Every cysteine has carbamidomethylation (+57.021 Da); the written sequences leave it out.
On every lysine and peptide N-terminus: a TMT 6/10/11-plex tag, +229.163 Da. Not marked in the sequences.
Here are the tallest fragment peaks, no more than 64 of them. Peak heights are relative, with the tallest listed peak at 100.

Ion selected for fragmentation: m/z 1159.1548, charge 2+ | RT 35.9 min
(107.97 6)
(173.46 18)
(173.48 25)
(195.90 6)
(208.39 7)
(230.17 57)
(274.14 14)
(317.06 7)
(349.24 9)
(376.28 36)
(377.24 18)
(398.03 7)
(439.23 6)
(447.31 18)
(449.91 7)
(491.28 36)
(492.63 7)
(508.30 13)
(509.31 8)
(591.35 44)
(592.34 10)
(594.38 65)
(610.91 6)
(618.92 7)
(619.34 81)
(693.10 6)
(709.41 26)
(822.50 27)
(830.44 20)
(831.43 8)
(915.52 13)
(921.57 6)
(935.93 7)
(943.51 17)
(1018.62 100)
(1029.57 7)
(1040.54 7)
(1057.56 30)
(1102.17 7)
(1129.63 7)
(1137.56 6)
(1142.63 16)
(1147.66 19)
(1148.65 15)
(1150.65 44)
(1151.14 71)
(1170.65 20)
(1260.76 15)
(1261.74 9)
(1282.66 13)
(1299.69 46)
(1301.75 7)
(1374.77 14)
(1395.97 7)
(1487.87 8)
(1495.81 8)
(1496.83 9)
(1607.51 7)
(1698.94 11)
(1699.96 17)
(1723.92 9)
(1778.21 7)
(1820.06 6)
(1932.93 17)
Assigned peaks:
* 230.17 = cleaved tag
* 349.24 = a1
* 376.28 = y1
* 377.24 = b1
* 439.23 = int. PNLN
* 447.31 = y2
* 491.28 = b2
* 591.35 = a3
* 594.38 = y3
* 619.34 = b3
* 709.41 = y4
* 822.50 = y5
* 830.44 = b5
* 921.57 = y6
* 943.51 = b6
* 1018.62 = y7
* 1029.57 = a7
* 1040.54 = b7-NH3
* 1057.56 = b7
* 1129.63 = y8-H2O
* 1147.66 = y8
* 1150.65 = precursor-NH3 2+
* 1151.14 = precursor-NH3 2+ isotope
* 1170.65 = b8
* 1260.76 = y9
* 1282.66 = b9-NH3
* 1299.69 = b9
* 1374.77 = y10
* 1487.87 = y11
* 1495.81 = b11
* 1496.83 = b11 isotope
* 1698.94 = y13
* 1723.92 = b13
Best hit: FNQPNLNLEPVLDFAK 0.99
Calculated mass: 2316.2884 Da
Precursor error: +2.9 ppm
Explained intensity: 75%
Bonds covered: 14 of 15
Neutral mass: 2316.295 Da

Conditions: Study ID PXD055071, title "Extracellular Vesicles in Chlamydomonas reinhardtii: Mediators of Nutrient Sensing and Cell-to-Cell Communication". The sample material stems from Chlamydomonas reinhardtii. Recorded for this sample: material: extracellular vesicles from culture medium. The digest was prepared with trypsin. Instrument: Orbitrap Fusion; fragmentation: HCD.